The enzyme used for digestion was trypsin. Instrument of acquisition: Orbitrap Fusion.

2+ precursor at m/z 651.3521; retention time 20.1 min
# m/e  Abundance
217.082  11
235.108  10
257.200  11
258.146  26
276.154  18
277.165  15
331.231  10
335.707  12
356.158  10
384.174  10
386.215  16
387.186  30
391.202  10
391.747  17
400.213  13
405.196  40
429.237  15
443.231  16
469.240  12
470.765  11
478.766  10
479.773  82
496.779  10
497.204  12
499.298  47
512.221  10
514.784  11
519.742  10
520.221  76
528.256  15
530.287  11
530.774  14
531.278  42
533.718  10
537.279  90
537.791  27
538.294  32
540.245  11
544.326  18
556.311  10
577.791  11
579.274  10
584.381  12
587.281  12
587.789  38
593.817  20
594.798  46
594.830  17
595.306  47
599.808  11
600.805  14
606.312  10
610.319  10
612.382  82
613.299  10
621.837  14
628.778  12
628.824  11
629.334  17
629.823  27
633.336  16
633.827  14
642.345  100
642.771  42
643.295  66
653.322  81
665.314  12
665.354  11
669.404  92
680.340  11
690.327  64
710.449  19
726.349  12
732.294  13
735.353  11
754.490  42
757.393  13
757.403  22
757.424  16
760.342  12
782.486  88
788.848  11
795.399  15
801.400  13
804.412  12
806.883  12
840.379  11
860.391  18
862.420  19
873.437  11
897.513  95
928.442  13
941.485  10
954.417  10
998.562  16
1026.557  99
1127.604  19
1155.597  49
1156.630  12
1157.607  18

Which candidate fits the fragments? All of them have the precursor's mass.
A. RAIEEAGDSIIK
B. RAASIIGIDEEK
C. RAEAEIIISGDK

B.

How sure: very high, 99%
Marked peaks:
ion	m/z
p-H2O++	642.345
b10	1026.557
b9	897.513
b7	669.404
b8	782.486
b6	612.382
y4	520.221
y6	690.327
b11	1155.597
b5	499.298
a8	754.490
y3	405.196
y10++ isotope	538.294
y3-H2O	387.186
y10++	537.791
y2-H2O	258.146
y11-H2O	1127.604
y2	276.154
b8++	391.747
a10	998.562
b4	386.215